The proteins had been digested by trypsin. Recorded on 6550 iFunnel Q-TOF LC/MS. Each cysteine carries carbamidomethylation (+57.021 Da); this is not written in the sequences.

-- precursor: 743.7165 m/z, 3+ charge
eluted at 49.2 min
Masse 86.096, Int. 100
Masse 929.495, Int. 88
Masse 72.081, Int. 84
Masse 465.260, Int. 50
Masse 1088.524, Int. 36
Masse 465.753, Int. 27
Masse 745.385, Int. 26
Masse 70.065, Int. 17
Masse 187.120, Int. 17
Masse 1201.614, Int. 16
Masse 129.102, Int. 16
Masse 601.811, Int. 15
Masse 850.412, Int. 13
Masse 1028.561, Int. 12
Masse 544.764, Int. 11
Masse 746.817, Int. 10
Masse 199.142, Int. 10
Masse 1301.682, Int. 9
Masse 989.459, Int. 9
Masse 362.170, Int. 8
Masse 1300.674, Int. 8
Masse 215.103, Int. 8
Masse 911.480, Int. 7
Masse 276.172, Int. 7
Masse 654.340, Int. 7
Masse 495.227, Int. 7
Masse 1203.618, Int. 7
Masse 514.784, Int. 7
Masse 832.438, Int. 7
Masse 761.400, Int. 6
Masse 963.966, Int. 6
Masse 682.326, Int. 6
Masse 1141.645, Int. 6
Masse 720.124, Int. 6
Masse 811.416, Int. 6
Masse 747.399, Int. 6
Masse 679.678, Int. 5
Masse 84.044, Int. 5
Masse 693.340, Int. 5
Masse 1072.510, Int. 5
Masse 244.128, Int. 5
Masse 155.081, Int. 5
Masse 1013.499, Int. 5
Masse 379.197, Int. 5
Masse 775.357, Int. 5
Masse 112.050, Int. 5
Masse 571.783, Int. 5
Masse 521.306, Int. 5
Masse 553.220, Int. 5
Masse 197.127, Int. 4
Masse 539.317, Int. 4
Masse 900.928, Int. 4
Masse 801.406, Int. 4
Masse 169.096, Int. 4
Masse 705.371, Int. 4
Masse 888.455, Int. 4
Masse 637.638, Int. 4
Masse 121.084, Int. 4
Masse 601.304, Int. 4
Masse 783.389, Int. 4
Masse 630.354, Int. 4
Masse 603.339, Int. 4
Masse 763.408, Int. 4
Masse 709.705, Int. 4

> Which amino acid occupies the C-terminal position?
Lysine, symbol K.

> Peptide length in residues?
Peptide length = 21 residues.

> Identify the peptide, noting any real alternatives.
DVFKPGTEDVIVPAGTLVDEK, probability 0.90

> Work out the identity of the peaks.
70.065 = P immonium | 72.081 = V immonium | 84.044 = E-H2O immonium | 86.096 = L/I immonium | 129.102 = y1-H2O | 155.081 = int(PG) | 169.096 = int(PA) | 197.127 = int(VP) | 215.103 = b2 | 276.172 = int(FK) | 362.170 = b3 | 465.260 = y9++ | 495.227 = b9++ | 514.784 = y10++ | 539.317 = int(PAGTLV) | 544.764 = b10++ | 601.304 = b11++ | 603.339 = y5 | 745.385 = b7 | 761.400 = y7 | 763.408 = b15++ | 832.438 = y8 | 911.480 = y9-H2O | 929.495 = y9 | 989.459 = b9 | 1028.561 = y10 | 1088.524 = b10 | 1141.645 = y11 | 1201.614 = b11 | 1300.674 = b12 | 1301.682 = b12 M+1

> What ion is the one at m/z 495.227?
Identity of m/z 495.227: b9++ - the first 9 residues (DVFKPGTED), charge 2+.

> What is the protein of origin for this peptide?
DNA-directed RNA polymerase subunit beta' (rpoC, A0ABR6VEQ4), residues 847 to 867.

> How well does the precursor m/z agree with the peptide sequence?
The calculated value is m/z 743.7265, and the resulting error is -13.4 ppm.

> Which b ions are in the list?
b2, b3, b7, b9, b10, b11, b12 and b15.